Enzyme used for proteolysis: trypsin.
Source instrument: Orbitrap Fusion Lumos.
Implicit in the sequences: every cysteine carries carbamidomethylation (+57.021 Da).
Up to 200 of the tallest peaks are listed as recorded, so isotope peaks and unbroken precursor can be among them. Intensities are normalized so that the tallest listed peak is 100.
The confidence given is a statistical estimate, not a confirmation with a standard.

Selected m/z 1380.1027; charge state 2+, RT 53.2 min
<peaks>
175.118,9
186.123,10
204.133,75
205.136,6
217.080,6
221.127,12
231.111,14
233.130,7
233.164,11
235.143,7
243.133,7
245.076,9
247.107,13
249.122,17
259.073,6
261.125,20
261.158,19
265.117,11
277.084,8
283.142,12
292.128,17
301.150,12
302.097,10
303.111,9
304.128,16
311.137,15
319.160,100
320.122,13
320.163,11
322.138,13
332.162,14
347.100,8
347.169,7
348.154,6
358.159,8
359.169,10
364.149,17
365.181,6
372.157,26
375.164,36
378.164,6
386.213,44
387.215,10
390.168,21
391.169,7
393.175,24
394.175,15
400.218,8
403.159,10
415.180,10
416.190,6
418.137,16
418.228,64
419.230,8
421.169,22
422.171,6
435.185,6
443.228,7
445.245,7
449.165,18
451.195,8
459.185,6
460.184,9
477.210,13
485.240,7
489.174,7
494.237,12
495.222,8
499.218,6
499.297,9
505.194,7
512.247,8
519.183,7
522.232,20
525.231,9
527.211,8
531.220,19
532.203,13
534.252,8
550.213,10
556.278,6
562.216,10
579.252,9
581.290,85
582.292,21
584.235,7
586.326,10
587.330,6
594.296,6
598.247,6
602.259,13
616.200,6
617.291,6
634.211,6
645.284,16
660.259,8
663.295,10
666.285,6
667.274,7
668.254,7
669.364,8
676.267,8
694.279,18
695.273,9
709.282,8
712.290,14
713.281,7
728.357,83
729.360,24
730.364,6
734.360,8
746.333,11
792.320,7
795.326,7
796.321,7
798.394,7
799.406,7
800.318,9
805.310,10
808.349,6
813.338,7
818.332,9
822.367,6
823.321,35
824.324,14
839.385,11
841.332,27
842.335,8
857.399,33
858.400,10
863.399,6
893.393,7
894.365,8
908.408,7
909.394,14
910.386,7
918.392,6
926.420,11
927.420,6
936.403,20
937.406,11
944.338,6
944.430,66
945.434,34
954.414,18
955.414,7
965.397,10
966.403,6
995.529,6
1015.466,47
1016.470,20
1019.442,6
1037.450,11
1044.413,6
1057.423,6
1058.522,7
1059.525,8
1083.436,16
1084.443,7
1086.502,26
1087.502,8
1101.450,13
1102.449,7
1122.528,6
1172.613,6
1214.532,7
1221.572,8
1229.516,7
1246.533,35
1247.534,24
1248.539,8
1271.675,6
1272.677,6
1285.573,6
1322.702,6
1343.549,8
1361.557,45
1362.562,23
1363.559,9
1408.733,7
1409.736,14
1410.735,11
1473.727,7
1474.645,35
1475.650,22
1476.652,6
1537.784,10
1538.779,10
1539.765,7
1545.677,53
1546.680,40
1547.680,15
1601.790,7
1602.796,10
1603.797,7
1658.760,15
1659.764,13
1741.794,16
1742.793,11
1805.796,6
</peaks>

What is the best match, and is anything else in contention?
AGYTFGDEIM[Oxidation]IALDCAASEFYVDGK
Match confidence: confident

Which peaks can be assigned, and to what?
y3: 319.160
y5: 581.290
y6: 728.357
y2: 204.133
y8: 944.430
y4: 418.228
y14: 1545.677
y9: 1015.466
y12: 1361.557
y14 M+1: 1546.680
b4-H2O: 375.164
y13: 1474.645
y11: 1246.533
b8-H2O: 823.321
y8 M+1: 945.434
y7: 857.399
b8: 841.332
internal EIM[Oxidation]-H2O: 372.157
y10: 1086.502
b4: 393.175
y11 M+1: 1247.534
y6 M+1: 729.360
y12 M+1: 1362.562
internal TFGD: 421.169
y13 M+1: 1475.650
y5 M+1: 582.292
internal EIM[Oxidation]: 390.168
y9 M+1: 1016.470
b5-H2O: 522.232
b9-H2O: 936.403
internal IM[Oxidation]: 261.125
b7-H2O: 694.279
internal FGDE: 449.165
b9: 954.414
b3: 292.128
internal TF: 249.122
internal SEF: 364.149
internal GYT-H2O: 304.128
b10-H2O: 1083.436
internal DCAA: 418.137
y16-CH4SO: 1741.794
internal FY: 311.137
y15: 1658.760
y14 M+2: 1547.680
b8-H2O M+1: 824.324
b7: 712.290
internal M[Oxidation]IA: 332.162
internal TF-H2O: 231.111
internal FGD: 320.122
internal YT-H2O: 247.107
b10: 1101.450
y15 M+1: 1659.764
internal GYT: 322.138
internal FY-CO: 283.142
internal TF-CO: 221.127
y3-H2O: 301.150
y3 M+1: 320.163
y16-CH4SO M+1: 1742.793
y8-H2O: 926.420
b10-CH4SO: 1037.450
y7-H2O: 839.385
b9-H2O M+1: 937.406
internal YT: 265.117
y2-H2O: 186.123
internal GDEI: 415.180
internal GDE: 302.097
y7 M+1: 858.400
internal FYVD: 525.231
internal DE: 245.076
internal CAA: 303.111
internal ALDC: 460.184
y12 M+2: 1363.559
b6-H2O: 579.252
internal DCA: 347.100
y10 M+1: 1087.502
b12-CH4SO: 1221.572
internal SEFY: 527.211
y11 M+2: 1248.539
y4-H2O: 400.218
y4 M+1: 419.230
internal DEI: 358.159
y12-H2O: 1343.549
b8 M+1: 842.335
a8: 813.338
b11: 1214.532
b10-H2O M+1: 1084.443
internal EI: 243.133
internal IM[Oxidation]IA: 445.245
internal IM[Oxidation]-CO: 233.130
b10 M+1: 1102.449
internal DEIM[Oxidation]: 505.194
b9 M+1: 955.414
y11-NH3: 1229.516
internal EIM[Oxidation] M+1: 391.169
internal YVD: 378.164
y16: 1805.796
internal SE: 217.080
internal ASEF: 435.185
internal TFGD M+1: 422.171
b12: 1285.573
y2 M+1: 205.136
y13 M+2: 1476.652
a4: 365.181
y8-H2O M+1: 927.420
y6 M+2: 730.364

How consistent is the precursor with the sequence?
Theoretical m/z = 1380.1144, thus error = -8.5 ppm.

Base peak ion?
m/z 319.160 is identified as y3, representing the last 3 residues (DGK), charge 1+.

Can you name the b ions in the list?
b3, b4, b7, b8, b9, b10, b11 and b12.

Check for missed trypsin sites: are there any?
Missed cleavages: none.